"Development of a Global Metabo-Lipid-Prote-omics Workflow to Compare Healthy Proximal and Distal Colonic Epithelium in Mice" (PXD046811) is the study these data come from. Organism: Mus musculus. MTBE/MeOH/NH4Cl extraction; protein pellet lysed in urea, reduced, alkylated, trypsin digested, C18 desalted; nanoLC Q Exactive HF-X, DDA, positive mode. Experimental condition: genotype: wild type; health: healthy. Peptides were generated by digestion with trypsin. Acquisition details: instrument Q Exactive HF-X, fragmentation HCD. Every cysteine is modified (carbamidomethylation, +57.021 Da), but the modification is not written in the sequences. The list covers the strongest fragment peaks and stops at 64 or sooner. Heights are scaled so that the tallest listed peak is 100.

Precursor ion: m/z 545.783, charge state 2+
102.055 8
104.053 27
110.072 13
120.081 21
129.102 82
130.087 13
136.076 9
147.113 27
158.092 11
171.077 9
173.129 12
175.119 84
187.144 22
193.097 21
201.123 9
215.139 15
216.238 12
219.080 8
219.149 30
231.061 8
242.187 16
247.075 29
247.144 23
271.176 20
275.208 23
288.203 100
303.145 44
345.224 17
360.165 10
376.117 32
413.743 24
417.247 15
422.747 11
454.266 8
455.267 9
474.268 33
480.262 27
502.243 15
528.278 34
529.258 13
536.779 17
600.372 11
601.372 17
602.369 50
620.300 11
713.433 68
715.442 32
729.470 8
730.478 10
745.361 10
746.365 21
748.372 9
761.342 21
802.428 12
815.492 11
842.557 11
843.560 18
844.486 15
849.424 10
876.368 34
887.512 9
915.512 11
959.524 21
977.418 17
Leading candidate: MDELKEGLR
P(correct): 99%
Other possibilities: none
Chemical formula: C45H79N13O16S; Calculated mass: 1089.5488 Da; Share of listed intensity explained: 37%; Cleavages seen: 7 of 8; Protein: Leucine-rich repeat flightless-interacting protein 2 (Lrrfip2, Q91WK0); Order taken from the database: L4-K5
Peak identities:
102.055 8 immonium E
104.053 27 immonium M
110.072 13 ?
120.081 21 ?
129.102 82 ?
130.087 13 ?
136.076 9 ?
147.113 27 ?
158.092 11 y1-NH3
171.077 9 ?
173.129 12 ?
175.119 84 y1
187.144 22 ?
193.097 21 ?
201.123 9 ?
215.139 15 ?
216.238 12 ?
219.080 8 a2
219.149 30 ?
231.061 8 ?
242.187 16 ?
247.075 29 b2
247.144 23 ?
271.176 20 y2-NH3
275.208 23 ?
288.203 100 y2
303.145 44 ?
345.224 17 y3
360.165 10 ?
376.117 32 b3
413.743 24 y7-H2O++
417.247 15 ?
422.747 11 y7++
454.266 8 ?
455.267 9 ?
474.268 33 y4
480.262 27 y8++
502.243 15 ?
528.278 34 ?
529.258 13 ?
536.779 17 precursor-H2O++
600.372 11 ?
601.372 17 ?
602.369 50 ?
620.300 11 ?
713.433 68 ?
715.442 32 y6
729.470 8 ?
730.478 10 ?
745.361 10 ?
746.365 21 ?
748.372 9 ?
761.342 21 ?
802.428 12 ?
815.492 11 ?
842.557 11 ?
843.560 18 ?
844.486 15 y7
849.424 10 ?
876.368 34 ?
887.512 9 ?
915.512 11 ?
959.524 21 y8
977.418 17 ?